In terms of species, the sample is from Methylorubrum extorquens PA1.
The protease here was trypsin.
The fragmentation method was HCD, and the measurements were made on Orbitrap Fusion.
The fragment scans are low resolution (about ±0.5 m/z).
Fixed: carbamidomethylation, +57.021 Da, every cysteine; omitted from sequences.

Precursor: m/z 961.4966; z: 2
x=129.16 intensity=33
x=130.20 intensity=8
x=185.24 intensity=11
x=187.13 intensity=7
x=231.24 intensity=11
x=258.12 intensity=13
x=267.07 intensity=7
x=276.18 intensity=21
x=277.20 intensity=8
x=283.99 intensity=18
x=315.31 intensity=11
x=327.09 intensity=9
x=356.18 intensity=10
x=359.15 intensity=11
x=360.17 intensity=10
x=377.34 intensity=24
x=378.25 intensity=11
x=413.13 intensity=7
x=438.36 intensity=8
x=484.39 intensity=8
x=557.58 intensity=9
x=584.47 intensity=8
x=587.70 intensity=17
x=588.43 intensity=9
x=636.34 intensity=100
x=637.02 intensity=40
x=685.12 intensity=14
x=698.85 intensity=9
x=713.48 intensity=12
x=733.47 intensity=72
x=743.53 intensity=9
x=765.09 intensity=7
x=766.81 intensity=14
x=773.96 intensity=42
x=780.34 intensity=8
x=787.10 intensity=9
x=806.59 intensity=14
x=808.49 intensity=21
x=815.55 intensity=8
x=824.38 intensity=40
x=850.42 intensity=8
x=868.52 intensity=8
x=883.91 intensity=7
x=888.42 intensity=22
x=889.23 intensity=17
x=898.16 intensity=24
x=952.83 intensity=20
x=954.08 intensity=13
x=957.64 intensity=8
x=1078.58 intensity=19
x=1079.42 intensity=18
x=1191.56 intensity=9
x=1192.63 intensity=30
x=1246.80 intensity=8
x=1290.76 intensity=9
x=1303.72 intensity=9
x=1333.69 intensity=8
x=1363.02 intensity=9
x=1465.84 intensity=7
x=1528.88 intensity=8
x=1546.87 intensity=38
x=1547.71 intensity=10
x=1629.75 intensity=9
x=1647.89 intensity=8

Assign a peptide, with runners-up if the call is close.
FKTPSGIIGNVMTYEHK
Posterior probability: 99%

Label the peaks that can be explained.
{"129.16": "y1-H2O", "258.12": "b2-H2O", "267.07": "y2-NH3", "276.18": "b2", "283.99": "y2", "359.15": "b3-H2O", "377.34": "b3", "413.13": "y3", "713.48": "b7-H2O", "808.49": "y6", "824.38": "y15++", "888.42": "y16++ or b16++", "952.83": "p-H2O++", "1078.58": "y9", "1191.56": "y10", "1528.88": "y14-NH3"}

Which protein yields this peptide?
Putative PQQ-linked dehydrogenase (TK0001_4166, A0A2N9ATZ4), residues 533 to 549; the same sequence is also encoded elsewhere (other genes: 2).

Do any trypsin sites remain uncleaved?
1 left uncut: after K2.

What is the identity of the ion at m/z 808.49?
m/z 808.49 is due to y6, that is, the last 6 residues (MTYEHK), charge 1+.

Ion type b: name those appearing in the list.
b2 and b3.